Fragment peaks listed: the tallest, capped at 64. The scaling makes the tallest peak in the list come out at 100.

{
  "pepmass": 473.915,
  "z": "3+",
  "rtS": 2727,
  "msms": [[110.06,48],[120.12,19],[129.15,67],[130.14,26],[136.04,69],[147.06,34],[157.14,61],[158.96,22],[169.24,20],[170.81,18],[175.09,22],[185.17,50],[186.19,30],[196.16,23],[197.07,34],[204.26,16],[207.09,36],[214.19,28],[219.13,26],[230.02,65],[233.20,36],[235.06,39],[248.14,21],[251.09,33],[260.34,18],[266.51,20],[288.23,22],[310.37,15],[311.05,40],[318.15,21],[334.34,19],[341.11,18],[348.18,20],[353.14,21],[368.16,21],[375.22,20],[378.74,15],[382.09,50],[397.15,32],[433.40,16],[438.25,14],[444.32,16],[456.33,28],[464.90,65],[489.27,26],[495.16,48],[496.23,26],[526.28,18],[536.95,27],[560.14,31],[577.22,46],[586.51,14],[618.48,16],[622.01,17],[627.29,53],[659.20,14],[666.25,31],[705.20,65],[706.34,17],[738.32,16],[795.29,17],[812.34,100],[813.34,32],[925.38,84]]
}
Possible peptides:
  IAYM(+15.99)LGQTEHLK (confidence 0.99)
Elemental formula: C63H102N16O19S; Calculated monoisotopic mass: 1418.7228 Da; Bond coverage: 7 of 11; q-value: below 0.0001; Source protein: Putative HD domain protein (SPN3US_0251, G5DEZ4); Taxon: Salmonella phage
Peaks accounted for: 110.06: imm H | 136.04: imm Y | 147.06: y1+ | 157.14: a2+ | 185.17: b2+ | 348.18: b3+ | 397.15: y3+ or b7++ | 495.16: b4+ | 526.28: y4+ | 536.95: y9++ | 618.48: y10++ | 627.29: y5+ | 738.32: y6-NH3+ | 812.34: y7+ | 813.34: y7+ iso1 | 925.38: y8+

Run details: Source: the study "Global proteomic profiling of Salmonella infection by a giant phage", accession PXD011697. In terms of species, the sample is from Salmonella phage SPN3US. The study asks whether mass spectrometry can characterise the proteome of the giant Salmonella phage SPN3US during liquid infection of Salmonella Typhimurium. Cultures were infected with phage or mock-infected with buffer and sampled at several time points after infection. Whole-cell proteins were separated by SDS-PAGE and each lane was cut into slices for LC-MS/MS. Conditions of this sample: material: cells; medium: M9CA medium with glucose. The proteins were cleaved with trypsin. Acquisition was done on Orbitrap Fusion Lumos. Fragments were measured at unit resolution, so match them within 0.5 m/z.